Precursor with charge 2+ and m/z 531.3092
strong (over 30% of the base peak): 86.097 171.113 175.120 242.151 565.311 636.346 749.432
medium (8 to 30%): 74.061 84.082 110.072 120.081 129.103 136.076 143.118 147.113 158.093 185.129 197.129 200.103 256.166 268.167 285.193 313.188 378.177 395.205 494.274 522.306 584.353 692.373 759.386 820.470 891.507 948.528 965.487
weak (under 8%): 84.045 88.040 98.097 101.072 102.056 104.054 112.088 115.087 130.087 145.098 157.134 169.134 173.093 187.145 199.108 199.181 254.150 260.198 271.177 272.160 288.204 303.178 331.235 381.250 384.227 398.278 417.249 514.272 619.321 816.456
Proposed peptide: LGAALAAVYGR (firm)
Mods: none
Monoisotopic mass: 1060.6029 Da
Mass error: +0.9 ppm
Bonds covered: 9 of 10
From protein: ATP synthase subunit delta (atpH, A0ABY3YYH3)
Taxon: Streptomyces rimosus
Neutral mass: 1060.604 Da
Peaks accounted for: 175.120 y1+ | 395.205 y3+ | 494.274 y4+ | 565.311 y5+ | 636.346 y6+ | 749.432 y7+ | 820.470 y8+ | 891.507 y9+ | 948.528 y10+ | 171.113 b2+ | 242.151 b3+ | 313.188 b4+ | 158.093 y1-NH3+ | 378.177 y3-NH3+ | 619.321 y6-NH3+ | 143.118 a2+ | 285.193 a4+ | 522.306 prec-H2O++ | 157.134 internal-AL-CO | 185.129 internal-AL | 200.103 internal-GAA | 256.166 internal-AAL | 86.097 Imm-L/I | 112.088 Imm-R-NH3 | 136.076 Imm-Y

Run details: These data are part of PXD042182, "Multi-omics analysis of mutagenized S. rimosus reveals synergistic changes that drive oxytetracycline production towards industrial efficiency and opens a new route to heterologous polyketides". Source organism: Streptomyces rimosus subsp. rimosus. Recorded for this sample: material: cells. The sample was digested using trypsin. The spectra were recorded on Q Exactive HF. Fragment m/z values are singly charged equivalents where a charge could be assigned, and as recorded otherwise.